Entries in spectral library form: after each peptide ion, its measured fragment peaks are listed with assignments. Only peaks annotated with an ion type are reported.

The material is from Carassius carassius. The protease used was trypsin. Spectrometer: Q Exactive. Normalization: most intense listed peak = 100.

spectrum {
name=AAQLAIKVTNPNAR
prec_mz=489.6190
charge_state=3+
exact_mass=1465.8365
Mass|RelativeIntensity|assignment
157.134|7|int LA-CO
173.129|26|int VT-CO
175.119|23|y1
185.128|4|int LA
201.123|15|int VT
229.129|4|y4²⁺
242.187|5|int IK
271.141|7|b3
313.187|6|int AQL
450.253|26|y8²⁺
457.247|51|y4
542.318|18|y10²⁺
571.297|12|y5
598.859|6|y11²⁺
672.343|86|y6
771.405|100|y7
899.506|46|y8
1012.593|18|y9
1306.758|41|y12-H2O
1307.744|19|y12-NH3
}
Estimated confidence: 99%

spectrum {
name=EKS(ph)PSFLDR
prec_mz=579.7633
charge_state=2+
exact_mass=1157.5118
Mass|RelativeIntensity|assignment
167.081|1|int PS-H2O
175.119|15|y1
185.092|2|int PS
240.134|34|b2-H2O
258.145|5|b2
290.145|2|y2
327.166|3|b3-H3PO4
367.698|1|y6²⁺
403.228|5|y3
407.133|2|b3-H2O
466.250|2|y8-H3PO4²⁺
550.302|10|y4
619.320|2|y5-H2O
637.330|9|y5
716.380|2|y6-H2O
734.381|72|y6
803.404|100|y7-H3PO4
901.375|3|y7
}
Estimated confidence: 99%